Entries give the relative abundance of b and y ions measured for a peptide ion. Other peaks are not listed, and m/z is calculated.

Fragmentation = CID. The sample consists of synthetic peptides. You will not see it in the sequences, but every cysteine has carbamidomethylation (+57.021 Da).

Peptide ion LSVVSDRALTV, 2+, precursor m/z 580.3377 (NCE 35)
201.12 5 b2
219.13 31 y2
300.19 5 b3
332.22 3 y3
381.21 2 y7²⁺
399.26 9 b4
403.26 2 y4
414.73 1 b8²⁺
471.27 11 b9²⁺
480.28 7 y9²⁺
486.29 4 b5
521.80 84 b10²⁺
523.80 2 y10²⁺
559.36 4 y5
601.32 1 b6
674.38 9 y6
757.42 7 b7
761.42 41 y7
828.46 15 b8
860.48 25 y8
941.54 100 b9
959.55 10 y9
1042.59 7 b10
1046.58 2 y10

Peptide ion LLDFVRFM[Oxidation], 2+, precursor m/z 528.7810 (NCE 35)
166.05 2 y1
227.18 25 b2
313.12 12 y2
342.20 17 b3
415.70 2 y6²⁺
469.22 27 y3
472.24 4 y7²⁺
489.27 10 b4
568.29 28 y4
588.34 10 b5
715.36 22 y5
744.44 11 b6
830.39 100 y6
891.51 5 b7
943.47 3 y7

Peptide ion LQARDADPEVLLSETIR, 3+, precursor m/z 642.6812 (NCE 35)
288.20 4 y2
385.69 1 b7²⁺
389.25 5 y3
416.25 2 y7²⁺
465.78 3 y8²⁺
469.29 3 b4
498.74 6 b9²⁺
518.29 13 y4
530.31 2 y9²⁺
548.28 26 b10²⁺
578.83 8 y10²⁺
605.33 100 y5
655.35 1 b6
661.36 34 b12²⁺
704.88 20 b13²⁺
718.41 23 y6
769.40 5 b14²⁺
770.38 8 b7
819.92 12 b15²⁺
831.49 14 y7
842.95 3 y15²⁺
867.43 6 b8
876.46 7 b16²⁺
930.56 2 y8
996.47 3 b9
1095.54 3 b10

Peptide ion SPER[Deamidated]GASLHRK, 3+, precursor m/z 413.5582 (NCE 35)
147.11 1 y1
185.09 7 b2
220.64 2 y3²⁺
264.62 1 b5²⁺
277.18 2 y4²⁺
300.14 2 b6²⁺
303.21 2 y2
314.13 5 b3
320.70 4 y5²⁺
356.22 3 y6²⁺
384.73 100 y7²⁺
440.27 4 y3
463.27 13 y8²⁺
468.73 2 b9²⁺
471.22 18 b4
528.24 36 b5
546.78 5 b10²⁺
576.32 12 y10²⁺
640.39 1 y5
768.45 1 y7

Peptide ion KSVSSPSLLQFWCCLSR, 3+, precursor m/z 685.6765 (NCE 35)
245.14 2 b5²⁺
262.15 30 y2
268.14 2 y4²⁺
315.20 3 b3
348.15 8 y5²⁺
375.24 11 y3
393.72 3 b8²⁺
402.23 6 b4
441.19 37 y6²⁺
450.26 13 b9²⁺
489.27 24 b5
514.73 78 y7²⁺
535.27 52 y4
578.75 52 y8²⁺
586.32 12 b6
587.83 43 b11²⁺
635.30 22 y9²⁺
673.35 55 b7
691.84 2 y10²⁺
695.30 92 y5
735.36 8 y11²⁺
760.88 34 b13²⁺
783.88 17 y12²⁺
786.44 44 b8
827.40 10 y13²⁺
840.90 18 b14²⁺
870.91 8 y14²⁺
881.38 83 y6
897.44 100 b15²⁺
899.52 39 b9
920.45 6 y15²⁺
940.96 57 b16²⁺
963.96 7 y16²⁺
1027.58 30 b10
1028.44 86 y7
1156.50 12 y8
1174.65 18 b11
1360.73 4 b12

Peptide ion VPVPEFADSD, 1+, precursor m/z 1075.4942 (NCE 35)
522.29 4 b5
554.21 5 y5
669.36 5 b6
740.40 6 b7
780.30 100 y7
855.42 40 b8
879.37 9 y8
942.46 7 b9
976.43 7 y9

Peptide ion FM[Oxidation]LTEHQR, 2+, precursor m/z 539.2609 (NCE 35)
175.12 12 y1
285.14 8 y4²⁺
295.11 32 b2
303.18 16 y2
392.21 16 y6²⁺
408.20 12 b3
440.24 32 y3
452.21 4 b7²⁺
465.73 20 y7²⁺
509.24 100 b4
569.28 24 y4
638.29 12 b5
670.33 48 y5
775.34 12 b6
783.41 80 y6
903.40 8 b7

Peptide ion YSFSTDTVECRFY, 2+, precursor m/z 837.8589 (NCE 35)
251.10 1 b2
329.15 6 y2
398.17 2 b3
485.20 24 b4
487.72 1 y7²⁺
545.24 1 y8²⁺
586.25 6 b5
595.76 2 y9²⁺
639.28 6 y10²⁺
645.28 47 y4
673.79 19 b11²⁺
701.28 14 b6
712.81 34 y11²⁺
747.32 45 b12²⁺
756.33 9 y12²⁺
774.32 100 y5
802.33 10 b7
873.39 32 y6
901.39 13 b8
974.44 41 y7
1030.44 9 b9
1089.47 39 y8
1190.51 33 y9
1277.55 28 y10
1346.57 19 b11
1424.62 6 y11
1493.64 2 b12
1511.65 1 y12

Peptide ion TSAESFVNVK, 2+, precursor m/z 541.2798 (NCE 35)
189.09 25 b2
246.18 4 y2
260.12 8 b3
303.68 3 y5²⁺
347.20 2 y6²⁺
360.22 32 y3
389.17 28 b4
411.72 3 y7²⁺
447.24 19 y8²⁺
459.29 36 y4
476.20 15 b5
490.76 15 y9²⁺
606.36 40 y5
623.27 11 b6
693.39 88 y6
722.34 11 b7
822.44 53 y7
836.38 6 b8
893.47 100 y8
935.45 8 b9
980.50 5 y9

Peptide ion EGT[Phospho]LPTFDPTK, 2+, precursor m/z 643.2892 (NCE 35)
345.21 16 y3
368.09 3 b3
403.21 5 y7²⁺
460.24 19 y4
481.17 4 b4
550.26 11 y9²⁺
578.22 1 b5
607.31 22 y5
679.27 1 b6
708.36 6 y6
805.41 100 y7
826.34 1 b7
918.49 5 y8
941.37 5 b8
1099.51 3 y9